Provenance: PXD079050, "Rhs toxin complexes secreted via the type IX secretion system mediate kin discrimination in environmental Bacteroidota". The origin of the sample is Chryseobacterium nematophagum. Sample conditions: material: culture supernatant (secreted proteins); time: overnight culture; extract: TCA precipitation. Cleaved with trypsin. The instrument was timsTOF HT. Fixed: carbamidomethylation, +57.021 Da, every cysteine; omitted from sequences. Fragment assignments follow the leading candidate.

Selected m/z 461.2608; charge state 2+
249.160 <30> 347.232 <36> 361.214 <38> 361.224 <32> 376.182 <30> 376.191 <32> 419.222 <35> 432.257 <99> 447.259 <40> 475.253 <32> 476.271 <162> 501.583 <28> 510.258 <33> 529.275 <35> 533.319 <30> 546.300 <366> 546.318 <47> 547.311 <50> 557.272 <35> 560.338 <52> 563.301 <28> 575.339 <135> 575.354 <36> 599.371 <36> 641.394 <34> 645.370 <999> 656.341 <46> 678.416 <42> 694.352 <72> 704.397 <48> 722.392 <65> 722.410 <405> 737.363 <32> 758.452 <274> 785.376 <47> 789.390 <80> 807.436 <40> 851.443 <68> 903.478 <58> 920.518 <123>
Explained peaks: 645.37 y6 | 546.30 y5 | 758.45 y7 | 432.26 y4 | 529.28 y5-NH3 | 361.22 y3 | 249.16 a2
Candidate: YLVNASVR (prob. 0.99)
Molecular formula: C41H68N12O12; Monoisotopic mass: 920.5080 Da; Error: -1.0 ppm; Matched intensity: 47%; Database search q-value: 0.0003; Protein match: SusC/RagA family TonB-linked outer membrane protein (D1632_13015, A0A3M7L928); Taxon: Chryseobacterium nematophagum; Residues the ladder does not order: S6-R8